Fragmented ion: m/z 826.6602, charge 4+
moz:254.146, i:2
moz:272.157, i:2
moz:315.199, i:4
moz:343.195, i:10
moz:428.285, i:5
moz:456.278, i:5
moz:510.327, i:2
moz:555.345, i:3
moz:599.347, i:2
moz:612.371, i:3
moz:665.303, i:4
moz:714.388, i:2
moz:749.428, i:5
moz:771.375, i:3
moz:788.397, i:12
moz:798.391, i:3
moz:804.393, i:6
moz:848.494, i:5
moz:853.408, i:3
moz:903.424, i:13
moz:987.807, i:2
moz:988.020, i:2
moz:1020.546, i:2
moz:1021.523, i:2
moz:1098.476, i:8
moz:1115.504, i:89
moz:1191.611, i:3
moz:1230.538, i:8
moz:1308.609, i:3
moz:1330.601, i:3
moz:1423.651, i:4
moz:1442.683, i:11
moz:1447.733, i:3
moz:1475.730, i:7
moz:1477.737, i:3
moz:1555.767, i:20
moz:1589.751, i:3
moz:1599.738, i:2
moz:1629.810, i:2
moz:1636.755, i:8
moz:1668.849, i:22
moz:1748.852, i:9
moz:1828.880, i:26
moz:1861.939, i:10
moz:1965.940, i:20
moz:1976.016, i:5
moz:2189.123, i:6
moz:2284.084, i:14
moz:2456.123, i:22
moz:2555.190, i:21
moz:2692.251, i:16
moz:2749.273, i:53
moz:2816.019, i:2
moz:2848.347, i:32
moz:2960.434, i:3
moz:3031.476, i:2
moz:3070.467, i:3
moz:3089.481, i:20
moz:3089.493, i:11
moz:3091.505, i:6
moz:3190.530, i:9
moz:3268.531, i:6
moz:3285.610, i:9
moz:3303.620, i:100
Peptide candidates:
  LTGAIVGHVGDGNFHC(cam)ILLVDPDDAEEQRR [0.99]
Modifications: carbamidomethylation on C16 | Molecular formula: C141H223N43O47S | Mass error: +0.4 ppm | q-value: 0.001 | Protein: Probable D-lactate dehydrogenase, mitochondrial (Ldhd, Q7TNG8) | Protein positions: 391-420 | Taxon: Mus musculus | Neutral mass: 3302.612 Da | Stretches of unproven order: G10-D11, G12-N13, P22-D23, A25-R30
Ion assignments: 3303.620 (parent), 1115.504 (y9), 2749.273 (y24), 2848.347 (y25), 1828.880 (y15), 1668.849 (y14), 2456.123 (y21), 2555.190 (y22), 3089.481 (y28), 1965.940 (y16), 1555.767 (y13), 2692.251 (y23), 2284.084 (y19), 903.424 (y7), 788.397 (y6), 1442.683 (y12), 1861.939 (b18), 343.195 (b4), 1748.852 (b17), 3190.530 (y29), 1098.476 (y9-NH3), 1230.538 (y10), 1475.730 (b15), 2189.123 (b21), 456.278 (b5), 848.494 (b9), 428.285 (a5), 749.428 (b8), 665.303 (y11(2+)), 612.371 (b7), 555.345 (b6), 771.375 (y6-NH3), 1447.733 (a15), 798.391 (y29(4+)), 1191.611 (b13), 254.146 (b3-H2O), 988.020 (b19(2+)), 272.157 (b3), 987.807 (y26(3+)), 1020.546 (b11)

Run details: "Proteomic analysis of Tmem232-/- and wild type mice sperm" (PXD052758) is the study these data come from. The sample analysed here came from Mus musculus. Conditions of this sample: material: sperm from caudal epididymis; time: 8 weeks old; multiplexed genotypes: Tmem232 knockout and wild type. Cleavage enzyme: trypsin. Note that the instrument was timsTOF Pro. The peak lists were processed by MaxQuant, which moves fragments of known charge to their 1+ m/z.